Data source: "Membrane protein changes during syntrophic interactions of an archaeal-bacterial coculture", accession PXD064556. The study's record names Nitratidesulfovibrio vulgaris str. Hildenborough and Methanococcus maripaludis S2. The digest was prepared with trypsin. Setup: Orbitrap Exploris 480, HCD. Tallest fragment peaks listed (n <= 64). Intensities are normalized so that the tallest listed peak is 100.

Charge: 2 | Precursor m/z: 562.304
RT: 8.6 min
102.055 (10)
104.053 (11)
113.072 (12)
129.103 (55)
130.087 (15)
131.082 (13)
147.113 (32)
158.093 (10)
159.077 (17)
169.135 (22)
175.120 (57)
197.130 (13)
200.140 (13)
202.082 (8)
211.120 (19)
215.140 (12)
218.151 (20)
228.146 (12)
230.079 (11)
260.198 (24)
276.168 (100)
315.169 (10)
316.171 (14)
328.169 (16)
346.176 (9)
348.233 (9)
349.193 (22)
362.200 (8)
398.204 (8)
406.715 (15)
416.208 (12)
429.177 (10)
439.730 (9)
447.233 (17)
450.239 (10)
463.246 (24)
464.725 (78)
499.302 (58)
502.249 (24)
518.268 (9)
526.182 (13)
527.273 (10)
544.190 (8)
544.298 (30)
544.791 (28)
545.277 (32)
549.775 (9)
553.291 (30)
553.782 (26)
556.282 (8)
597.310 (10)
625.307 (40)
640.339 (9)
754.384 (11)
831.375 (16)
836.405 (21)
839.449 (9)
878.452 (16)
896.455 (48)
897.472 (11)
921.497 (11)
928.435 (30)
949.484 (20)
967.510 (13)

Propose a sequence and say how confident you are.
ARGPNEPGGIR (0.99)

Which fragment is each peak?
102.055 imm. E, 158.093 y1-NH3, 175.120 y1, 211.120 b2-NH3, 228.146 b2, 439.730 y9-H2O^2, 499.302 y5, 518.268 y10-NH3^2, 553.291 precursor-H2O^2, 553.782 precursor-NH3^2, 597.310 a6, 625.307 b6, 836.405 b9, 839.449 y8, 878.452 y9-H2O, 896.455 y9, 921.497 a10, 949.484 b10

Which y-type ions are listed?
y1, y5, y8 and y9.

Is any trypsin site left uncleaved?
Yes: after R2 (1 in all).

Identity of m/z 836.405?
Ion b9 is the peak at m/z 836.405: the first 9 residues (ARGPNEPGG), charge 1+.